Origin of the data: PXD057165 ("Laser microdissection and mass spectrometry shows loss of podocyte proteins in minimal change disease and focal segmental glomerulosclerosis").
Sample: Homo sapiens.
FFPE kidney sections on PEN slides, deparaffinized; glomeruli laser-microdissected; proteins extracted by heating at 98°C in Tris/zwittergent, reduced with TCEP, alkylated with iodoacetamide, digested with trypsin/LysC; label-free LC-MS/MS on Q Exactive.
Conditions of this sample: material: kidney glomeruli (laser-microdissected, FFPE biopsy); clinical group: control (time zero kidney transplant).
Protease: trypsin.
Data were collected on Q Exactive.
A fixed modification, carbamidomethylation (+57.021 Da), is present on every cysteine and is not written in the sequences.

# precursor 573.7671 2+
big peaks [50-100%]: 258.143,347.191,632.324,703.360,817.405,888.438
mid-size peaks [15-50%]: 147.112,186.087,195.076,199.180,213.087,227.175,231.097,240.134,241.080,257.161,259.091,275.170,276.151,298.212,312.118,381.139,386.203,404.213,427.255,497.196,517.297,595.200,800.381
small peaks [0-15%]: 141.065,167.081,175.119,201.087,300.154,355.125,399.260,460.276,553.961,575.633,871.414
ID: EEANADLEQK - 0.99
Modified residues: none
Chemical formula: C46H75N13O21
Calculated mass: 1145.5200 Da
Precursor mass error: -0.3 ppm
Bond coverage: 8 of 9
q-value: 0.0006
Neutral mass: 1145.520 Da
Residues the ladder does not order: none
Assignments: 147.112 y1; 275.170 y2; 404.213 y3; 517.297 y4; 632.324 y5; 703.360 y6; 817.405 y7; 888.438 y8; 259.091 b2; 257.161 y2-H2O; 258.143 y2-NH3; 386.203 y3-H2O; 800.381 y7-NH3; 871.414 y8-NH3; 241.080 b2-H2O; 312.118 b3-H2O; 497.196 b5-H2O; 231.097 a2; 186.087 internal-AN; 201.087 internal-EA; 300.154 internal-ADL